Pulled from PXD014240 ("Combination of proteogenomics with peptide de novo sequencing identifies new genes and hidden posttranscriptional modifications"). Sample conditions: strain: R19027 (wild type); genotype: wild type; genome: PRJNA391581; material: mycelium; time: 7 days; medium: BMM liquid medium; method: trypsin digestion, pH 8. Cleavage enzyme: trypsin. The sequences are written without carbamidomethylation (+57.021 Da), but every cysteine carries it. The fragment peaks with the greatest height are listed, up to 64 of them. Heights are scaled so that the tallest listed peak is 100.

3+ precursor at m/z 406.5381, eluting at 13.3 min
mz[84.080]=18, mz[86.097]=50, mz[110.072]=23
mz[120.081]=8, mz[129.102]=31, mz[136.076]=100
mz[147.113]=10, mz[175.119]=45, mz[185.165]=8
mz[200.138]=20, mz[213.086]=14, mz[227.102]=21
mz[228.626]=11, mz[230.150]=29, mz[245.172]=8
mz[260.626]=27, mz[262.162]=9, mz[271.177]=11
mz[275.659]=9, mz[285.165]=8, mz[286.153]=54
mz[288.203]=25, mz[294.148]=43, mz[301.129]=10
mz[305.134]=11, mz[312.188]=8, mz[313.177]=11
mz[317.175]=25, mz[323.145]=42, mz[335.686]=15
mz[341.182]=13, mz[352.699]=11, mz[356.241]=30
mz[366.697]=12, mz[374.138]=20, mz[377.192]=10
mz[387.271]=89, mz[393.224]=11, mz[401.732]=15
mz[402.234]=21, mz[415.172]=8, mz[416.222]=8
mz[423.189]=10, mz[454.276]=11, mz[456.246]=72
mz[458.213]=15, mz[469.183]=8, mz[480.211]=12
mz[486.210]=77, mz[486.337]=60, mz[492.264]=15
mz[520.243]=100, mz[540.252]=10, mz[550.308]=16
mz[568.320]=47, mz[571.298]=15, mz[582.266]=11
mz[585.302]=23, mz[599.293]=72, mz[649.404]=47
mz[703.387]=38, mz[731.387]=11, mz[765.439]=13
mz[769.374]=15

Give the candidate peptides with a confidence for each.
ANHYIVPEM(ox)K, 0.99

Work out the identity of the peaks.
84.080 is imm K-NH3; 86.097 is imm L/I; 110.072 is imm H; 129.102 is y1-H2O; 136.076 is imm Y; 147.113 is y1; 228.626 is y4-CH4SO(2+); 230.150 is y2-CH4SO; 260.626 is y4(2+); 294.148 is y2; 305.134 is b3-H2O; 323.145 is b3; 366.697 is y6(2+); 374.138 is internal PEM(ox); 415.172 is internal NHY; 423.189 is y3; 456.246 is y4-CH4SO; 458.213 is a4; 469.183 is b4-NH3; 486.210 is b4; 520.243 is y4; 571.298 is a5; 582.266 is b5-NH3; 599.293 is b5

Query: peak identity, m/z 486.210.
At m/z 486.210 the ion is b4, which denotes the first 4 residues (ANHY), charge 1+.

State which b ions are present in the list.
b3, b4 and b5.

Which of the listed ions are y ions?
y1, y2, y3, y4 and y6.

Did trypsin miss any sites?
No site was missed.